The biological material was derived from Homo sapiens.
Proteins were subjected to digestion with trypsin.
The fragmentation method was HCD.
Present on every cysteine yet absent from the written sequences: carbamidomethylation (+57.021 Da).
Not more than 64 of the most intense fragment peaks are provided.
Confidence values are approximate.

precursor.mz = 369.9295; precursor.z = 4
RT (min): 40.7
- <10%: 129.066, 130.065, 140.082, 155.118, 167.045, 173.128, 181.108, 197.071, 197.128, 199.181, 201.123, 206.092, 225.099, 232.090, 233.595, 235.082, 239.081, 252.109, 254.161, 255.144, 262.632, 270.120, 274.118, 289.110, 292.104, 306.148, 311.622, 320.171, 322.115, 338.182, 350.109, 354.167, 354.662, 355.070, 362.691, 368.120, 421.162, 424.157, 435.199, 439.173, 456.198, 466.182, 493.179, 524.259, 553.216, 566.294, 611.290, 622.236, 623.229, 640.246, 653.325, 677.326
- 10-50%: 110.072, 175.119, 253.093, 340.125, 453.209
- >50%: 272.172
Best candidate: HDWNSLLSHDPR (very strong, 99%)
Modified residues: none; Error: -1.1 ppm; Species: Homo sapiens; Measured neutral mass: 1475.689 Da
Peak annotations: 110.072 immonium H, 173.128 internal SL-28, 175.119 y1, 201.123 internal SL, 225.099 a2, 235.082 b2-18, 253.093 b2, 254.161 y2-18, 255.144 y2-17, 262.632 y4(2+), 272.172 y2, 306.148 y5(2+), 311.622 b5-18(2+), 320.171 internal LSH-18, 322.115 internal SHD-18, 338.182 internal LSH, 340.125 internal SHD, 362.691 y6(2+), 421.162 b3-18, 439.173 b3, 453.209 internal LSHD, 524.259 y4, 553.216 b4, 611.290 y5, 622.236 b5-18, 640.246 b5